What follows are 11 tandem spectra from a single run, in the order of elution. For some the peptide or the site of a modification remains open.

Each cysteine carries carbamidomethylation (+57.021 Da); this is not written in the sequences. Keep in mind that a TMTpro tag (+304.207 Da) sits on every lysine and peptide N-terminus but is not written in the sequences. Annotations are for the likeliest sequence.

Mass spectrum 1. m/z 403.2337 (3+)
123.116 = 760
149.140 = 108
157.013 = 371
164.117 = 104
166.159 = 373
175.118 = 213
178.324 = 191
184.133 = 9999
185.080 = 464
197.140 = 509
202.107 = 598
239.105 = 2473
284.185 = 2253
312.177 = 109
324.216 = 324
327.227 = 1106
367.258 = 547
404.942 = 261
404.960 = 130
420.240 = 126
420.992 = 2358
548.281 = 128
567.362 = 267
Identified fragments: none
Possible sequences: no confident match

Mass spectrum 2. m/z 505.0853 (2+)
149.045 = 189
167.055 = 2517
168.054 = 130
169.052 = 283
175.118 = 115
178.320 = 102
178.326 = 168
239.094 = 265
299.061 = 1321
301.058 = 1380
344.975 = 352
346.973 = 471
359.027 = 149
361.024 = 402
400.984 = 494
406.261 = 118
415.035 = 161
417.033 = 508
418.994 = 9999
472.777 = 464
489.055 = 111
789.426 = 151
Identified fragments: none
Possible sequences: not identified

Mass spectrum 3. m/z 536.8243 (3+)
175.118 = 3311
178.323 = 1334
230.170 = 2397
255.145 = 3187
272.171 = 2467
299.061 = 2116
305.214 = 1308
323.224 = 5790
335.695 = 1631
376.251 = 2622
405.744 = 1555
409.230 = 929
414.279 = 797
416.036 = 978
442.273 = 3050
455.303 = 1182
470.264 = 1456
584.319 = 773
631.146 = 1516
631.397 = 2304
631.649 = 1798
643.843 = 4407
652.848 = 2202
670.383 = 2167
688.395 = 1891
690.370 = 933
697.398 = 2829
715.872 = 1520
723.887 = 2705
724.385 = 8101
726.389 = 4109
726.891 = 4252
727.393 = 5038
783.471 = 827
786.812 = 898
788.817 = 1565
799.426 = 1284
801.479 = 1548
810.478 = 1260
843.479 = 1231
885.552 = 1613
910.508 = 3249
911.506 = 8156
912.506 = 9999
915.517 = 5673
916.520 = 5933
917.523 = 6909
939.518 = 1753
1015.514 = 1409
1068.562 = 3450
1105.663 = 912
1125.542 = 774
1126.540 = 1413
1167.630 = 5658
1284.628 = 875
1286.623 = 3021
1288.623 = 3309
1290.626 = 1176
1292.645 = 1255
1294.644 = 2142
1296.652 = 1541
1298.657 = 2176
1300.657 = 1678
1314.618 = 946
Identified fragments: none
Possible sequences: no confident match

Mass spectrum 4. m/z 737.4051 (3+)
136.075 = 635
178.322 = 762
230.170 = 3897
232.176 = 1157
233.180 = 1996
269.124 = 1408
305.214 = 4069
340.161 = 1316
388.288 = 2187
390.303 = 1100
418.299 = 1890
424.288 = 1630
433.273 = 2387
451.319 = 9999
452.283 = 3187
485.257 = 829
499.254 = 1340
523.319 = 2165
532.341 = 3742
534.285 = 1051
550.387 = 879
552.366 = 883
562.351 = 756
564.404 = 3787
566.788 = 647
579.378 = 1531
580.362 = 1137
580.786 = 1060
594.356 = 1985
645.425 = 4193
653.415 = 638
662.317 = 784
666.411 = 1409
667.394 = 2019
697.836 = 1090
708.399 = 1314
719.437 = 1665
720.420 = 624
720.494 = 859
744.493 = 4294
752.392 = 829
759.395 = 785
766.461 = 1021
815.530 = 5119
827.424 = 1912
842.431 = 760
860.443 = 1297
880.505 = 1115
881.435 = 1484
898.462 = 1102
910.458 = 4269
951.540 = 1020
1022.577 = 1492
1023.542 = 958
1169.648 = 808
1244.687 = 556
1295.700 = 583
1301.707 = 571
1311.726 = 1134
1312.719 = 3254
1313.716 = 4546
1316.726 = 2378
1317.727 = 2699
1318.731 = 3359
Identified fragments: 451.319 y1 | 580.362 y2 | 667.394 y3 | 827.424 y4 | 898.462 y5 | 433.273 b1 | 532.341 b2 | 645.425 b3 | 744.493 b4 | 815.530 b5 | 562.351 y2-H2O | 881.435 y5-NH3 | 269.124 PGN internal | 340.161 APGN internal | 305.214 whole tag
Possible sequences:
1. QVLVAPGNAGTACSEK: very strong, 99%
Modified residues: only the fixed ones; Monoisotopic mass: 2209.2022 Da; Bond coverage: 10 of 15; Taxon: Homo sapiens; Residues the ladder does not order: P6-T11

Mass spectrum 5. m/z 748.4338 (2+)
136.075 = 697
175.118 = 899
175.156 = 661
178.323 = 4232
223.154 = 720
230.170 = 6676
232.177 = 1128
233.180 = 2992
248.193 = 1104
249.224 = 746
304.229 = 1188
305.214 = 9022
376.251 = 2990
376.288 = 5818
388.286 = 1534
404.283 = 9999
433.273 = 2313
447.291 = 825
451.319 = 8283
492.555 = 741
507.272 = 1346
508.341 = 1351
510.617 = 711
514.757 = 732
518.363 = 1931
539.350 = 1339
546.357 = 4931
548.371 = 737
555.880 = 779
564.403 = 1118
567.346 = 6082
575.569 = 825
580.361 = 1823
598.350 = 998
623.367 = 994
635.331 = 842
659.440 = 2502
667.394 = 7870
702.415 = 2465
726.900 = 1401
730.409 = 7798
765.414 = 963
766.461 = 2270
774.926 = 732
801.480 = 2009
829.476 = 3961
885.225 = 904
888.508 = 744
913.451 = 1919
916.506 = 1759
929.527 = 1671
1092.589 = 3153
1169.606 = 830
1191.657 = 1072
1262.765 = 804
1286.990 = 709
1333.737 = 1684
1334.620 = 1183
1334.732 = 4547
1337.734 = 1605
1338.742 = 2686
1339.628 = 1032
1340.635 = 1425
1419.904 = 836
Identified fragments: 451.319 y1 | 580.361 y2 | 667.394 y3 | 766.461 y4 | 929.527 y5 | 1092.589 y6 | 404.283 b1 | 567.346 b2 | 730.409 b3 | 829.476 b4 | 916.506 b5 | 376.288 a1 | 539.350 a2 | 702.415 a3 | 801.480 a4 | 136.075 Y immonium | 305.214 whole tag
Possible sequences:
1. VYYVSEK: very strong, 99%
Modified residues: only the fixed ones; Monoisotopic mass: 1494.8579 Da; Bond coverage: 6 of 6; Taxon: Homo sapiens; Residues the ladder does not order: none

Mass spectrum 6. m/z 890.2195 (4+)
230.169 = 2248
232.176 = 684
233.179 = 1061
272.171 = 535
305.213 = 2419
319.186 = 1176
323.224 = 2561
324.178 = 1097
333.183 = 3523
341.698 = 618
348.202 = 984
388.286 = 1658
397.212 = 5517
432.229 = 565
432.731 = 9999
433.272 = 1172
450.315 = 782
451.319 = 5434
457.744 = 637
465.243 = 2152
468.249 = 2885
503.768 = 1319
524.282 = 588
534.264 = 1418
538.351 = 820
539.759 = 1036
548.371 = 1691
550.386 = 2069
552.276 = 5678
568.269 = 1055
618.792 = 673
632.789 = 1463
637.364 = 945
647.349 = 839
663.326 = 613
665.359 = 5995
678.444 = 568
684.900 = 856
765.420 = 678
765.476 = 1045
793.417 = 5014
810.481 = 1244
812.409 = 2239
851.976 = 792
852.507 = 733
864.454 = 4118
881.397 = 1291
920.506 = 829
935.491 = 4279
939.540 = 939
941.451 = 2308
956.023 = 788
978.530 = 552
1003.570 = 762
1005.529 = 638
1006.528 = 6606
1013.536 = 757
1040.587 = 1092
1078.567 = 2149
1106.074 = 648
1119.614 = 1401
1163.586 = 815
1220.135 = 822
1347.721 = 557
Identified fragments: none
Possible sequences: not identified

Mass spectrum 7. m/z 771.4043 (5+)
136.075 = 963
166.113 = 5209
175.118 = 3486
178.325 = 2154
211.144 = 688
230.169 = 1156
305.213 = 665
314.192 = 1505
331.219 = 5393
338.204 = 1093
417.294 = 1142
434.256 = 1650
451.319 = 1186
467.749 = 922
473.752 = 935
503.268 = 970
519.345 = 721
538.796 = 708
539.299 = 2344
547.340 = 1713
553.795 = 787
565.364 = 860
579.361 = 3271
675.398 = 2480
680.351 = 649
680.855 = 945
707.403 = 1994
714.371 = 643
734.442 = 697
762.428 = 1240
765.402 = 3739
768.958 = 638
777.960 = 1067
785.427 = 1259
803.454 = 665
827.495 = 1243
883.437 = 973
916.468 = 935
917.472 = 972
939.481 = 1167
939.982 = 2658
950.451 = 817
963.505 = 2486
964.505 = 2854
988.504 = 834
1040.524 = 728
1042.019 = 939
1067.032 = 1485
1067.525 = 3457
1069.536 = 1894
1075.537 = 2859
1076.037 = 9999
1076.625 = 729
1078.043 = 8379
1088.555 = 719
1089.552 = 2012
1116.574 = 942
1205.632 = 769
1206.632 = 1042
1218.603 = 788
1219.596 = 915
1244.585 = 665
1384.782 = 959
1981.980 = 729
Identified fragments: none
Possible sequences: unidentified
Seems to contain ions of: EIQSSNLETAMSVIGDRR, 3+, precursor 770.74. Ions: 175.118 y1 | 331.219 y2 | 503.268 y4 | 547.340 b2 | 675.398 b3 | 762.428 b4 | 963.505 b6 | 1205.632 b8

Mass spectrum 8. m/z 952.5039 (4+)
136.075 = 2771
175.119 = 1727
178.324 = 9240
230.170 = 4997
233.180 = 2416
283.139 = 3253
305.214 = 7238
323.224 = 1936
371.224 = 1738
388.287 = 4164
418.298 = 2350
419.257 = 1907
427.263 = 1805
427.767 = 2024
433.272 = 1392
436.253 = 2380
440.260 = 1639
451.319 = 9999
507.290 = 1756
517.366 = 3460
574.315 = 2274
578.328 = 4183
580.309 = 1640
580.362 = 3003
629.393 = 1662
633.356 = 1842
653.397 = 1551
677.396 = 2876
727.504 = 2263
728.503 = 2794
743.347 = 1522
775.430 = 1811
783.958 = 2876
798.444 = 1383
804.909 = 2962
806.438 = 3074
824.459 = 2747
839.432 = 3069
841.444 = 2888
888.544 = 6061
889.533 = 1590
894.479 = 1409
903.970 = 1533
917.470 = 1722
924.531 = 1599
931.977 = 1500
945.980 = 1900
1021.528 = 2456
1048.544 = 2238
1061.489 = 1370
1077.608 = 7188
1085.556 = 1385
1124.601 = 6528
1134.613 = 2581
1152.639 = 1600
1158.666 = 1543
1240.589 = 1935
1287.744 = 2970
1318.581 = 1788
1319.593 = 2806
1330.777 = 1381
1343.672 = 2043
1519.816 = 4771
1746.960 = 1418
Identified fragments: none
Possible sequences: no reliable match

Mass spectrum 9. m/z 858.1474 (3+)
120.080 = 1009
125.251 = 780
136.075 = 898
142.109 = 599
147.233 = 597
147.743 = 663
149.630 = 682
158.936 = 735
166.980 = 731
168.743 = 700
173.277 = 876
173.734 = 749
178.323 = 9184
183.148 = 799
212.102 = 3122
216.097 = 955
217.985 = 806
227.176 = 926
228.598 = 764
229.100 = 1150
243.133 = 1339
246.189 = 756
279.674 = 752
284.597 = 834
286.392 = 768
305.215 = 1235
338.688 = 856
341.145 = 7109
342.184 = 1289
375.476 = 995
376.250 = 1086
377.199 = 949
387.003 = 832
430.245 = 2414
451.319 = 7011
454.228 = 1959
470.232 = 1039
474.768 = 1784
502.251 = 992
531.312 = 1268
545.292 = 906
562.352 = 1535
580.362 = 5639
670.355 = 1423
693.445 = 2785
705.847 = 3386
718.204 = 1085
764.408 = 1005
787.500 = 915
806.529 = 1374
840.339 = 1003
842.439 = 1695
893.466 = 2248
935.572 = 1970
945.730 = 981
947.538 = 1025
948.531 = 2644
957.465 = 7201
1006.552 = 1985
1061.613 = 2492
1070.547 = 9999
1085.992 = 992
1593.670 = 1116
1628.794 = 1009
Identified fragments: none
Possible sequences: not identified
Seems to contain ions of: AFM[Oxidation]TADLPNELIELLEK, 3+, precursor 857.81. Ions: 451.319 y1 | 580.362 y2 | 670.355 b3 | 693.445 y3 | 806.529 y4 | 842.439 b5 | 935.572 y5 | 957.465 b6 | 1070.547 b7

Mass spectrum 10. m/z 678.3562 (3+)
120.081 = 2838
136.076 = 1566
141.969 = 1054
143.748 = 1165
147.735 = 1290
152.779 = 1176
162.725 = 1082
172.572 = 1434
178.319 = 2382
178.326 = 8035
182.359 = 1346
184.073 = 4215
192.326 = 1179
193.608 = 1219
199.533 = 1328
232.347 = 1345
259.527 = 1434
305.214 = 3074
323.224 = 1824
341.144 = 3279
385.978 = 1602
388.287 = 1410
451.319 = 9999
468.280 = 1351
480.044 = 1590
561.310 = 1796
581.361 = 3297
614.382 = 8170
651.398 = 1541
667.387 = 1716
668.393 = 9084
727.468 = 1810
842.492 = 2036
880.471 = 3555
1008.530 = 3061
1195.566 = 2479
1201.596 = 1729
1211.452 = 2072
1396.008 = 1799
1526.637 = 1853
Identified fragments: none
Possible sequences: no reliable match

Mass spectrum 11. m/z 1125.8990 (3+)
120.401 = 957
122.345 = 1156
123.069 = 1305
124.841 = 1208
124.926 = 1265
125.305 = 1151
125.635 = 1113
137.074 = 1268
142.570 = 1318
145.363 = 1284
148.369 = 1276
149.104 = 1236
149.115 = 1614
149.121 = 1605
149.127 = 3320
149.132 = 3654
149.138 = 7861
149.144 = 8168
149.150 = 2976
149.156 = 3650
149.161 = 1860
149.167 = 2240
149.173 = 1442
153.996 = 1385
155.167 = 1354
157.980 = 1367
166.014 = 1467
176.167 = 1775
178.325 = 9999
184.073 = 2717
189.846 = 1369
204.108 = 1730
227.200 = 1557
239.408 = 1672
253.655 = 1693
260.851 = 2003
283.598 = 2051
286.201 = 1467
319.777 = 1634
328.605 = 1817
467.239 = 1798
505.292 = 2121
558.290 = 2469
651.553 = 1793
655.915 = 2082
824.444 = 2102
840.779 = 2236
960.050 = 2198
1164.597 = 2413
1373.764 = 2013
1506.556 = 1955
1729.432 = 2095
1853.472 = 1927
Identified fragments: none
Possible sequences: unidentified

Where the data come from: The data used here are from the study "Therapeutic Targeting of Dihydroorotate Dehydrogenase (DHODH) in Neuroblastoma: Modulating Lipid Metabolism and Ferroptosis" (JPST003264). The sample under study is from Homo sapiens. Conditions of this sample: strain: SK-N-BE(2)C; material: cells; medium: DMEM with 10% fetal bovine serum; mixed conditions: Regorafenib vs DMSO vehicle, DHODH shRNA knockdown vs LacZ control; fraction: fraction 7. Digested with trypsin. Mass spectrometer Orbitrap Fusion Lumos, fragmentation HCD.